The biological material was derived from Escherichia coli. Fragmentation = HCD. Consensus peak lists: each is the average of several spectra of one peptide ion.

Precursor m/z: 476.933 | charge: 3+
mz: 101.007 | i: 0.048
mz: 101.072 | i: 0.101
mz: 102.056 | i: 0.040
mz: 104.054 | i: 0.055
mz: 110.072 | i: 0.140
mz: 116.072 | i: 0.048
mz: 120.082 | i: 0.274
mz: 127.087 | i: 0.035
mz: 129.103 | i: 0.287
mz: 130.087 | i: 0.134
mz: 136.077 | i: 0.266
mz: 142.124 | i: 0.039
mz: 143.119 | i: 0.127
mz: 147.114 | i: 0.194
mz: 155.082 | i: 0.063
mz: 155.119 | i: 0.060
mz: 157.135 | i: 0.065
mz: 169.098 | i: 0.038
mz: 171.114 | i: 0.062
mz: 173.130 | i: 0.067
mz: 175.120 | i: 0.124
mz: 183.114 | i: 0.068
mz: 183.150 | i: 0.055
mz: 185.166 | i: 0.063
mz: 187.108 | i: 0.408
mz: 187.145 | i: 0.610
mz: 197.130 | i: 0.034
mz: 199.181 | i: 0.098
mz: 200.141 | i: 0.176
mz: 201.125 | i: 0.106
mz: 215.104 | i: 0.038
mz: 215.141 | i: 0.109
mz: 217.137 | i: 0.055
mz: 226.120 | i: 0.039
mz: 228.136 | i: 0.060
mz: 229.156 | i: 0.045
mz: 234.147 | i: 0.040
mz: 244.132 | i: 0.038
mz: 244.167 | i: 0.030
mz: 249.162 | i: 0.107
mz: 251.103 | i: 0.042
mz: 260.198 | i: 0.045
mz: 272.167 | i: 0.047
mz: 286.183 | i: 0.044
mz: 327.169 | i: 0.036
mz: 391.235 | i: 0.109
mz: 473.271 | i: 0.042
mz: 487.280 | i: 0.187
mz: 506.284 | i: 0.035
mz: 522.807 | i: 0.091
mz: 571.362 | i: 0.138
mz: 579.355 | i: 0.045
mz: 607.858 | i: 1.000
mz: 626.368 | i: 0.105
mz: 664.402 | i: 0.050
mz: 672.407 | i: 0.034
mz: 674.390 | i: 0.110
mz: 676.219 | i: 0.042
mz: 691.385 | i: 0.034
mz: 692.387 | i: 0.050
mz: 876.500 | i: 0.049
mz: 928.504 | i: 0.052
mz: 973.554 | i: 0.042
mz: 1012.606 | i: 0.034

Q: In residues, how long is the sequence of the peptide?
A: Its length is 13 residues.

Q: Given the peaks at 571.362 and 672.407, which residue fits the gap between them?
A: A gap of 101.045 fits threonine (T), residue mass 101.048.

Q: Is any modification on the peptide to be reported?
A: No.

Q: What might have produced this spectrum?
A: NLDLPGFTPAQKK [99%]

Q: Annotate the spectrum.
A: y1-18 (129.103) | Imm-F (120.082) | y1 (147.114) | y9^2+ (487.280) | a2 (200.141) | y5 (571.362) | y1-17 (130.087) | Imm-Q (101.072) | b2 (228.136) | y8 (876.500) | y5^2+ (286.183) | y9 (973.554) | y6 (672.407)

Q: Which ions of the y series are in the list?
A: y1, y5, y6, y8 and y9.

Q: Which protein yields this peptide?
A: Guanosine-5'-triphosphate,3'-diphosphate pyrophosphatase (gppA, P25552), residues 383 to 395.

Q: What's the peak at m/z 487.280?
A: At m/z 487.280: y9^2+, corresponding to the last 9 residues (PGFTPAQKK), charge 2+.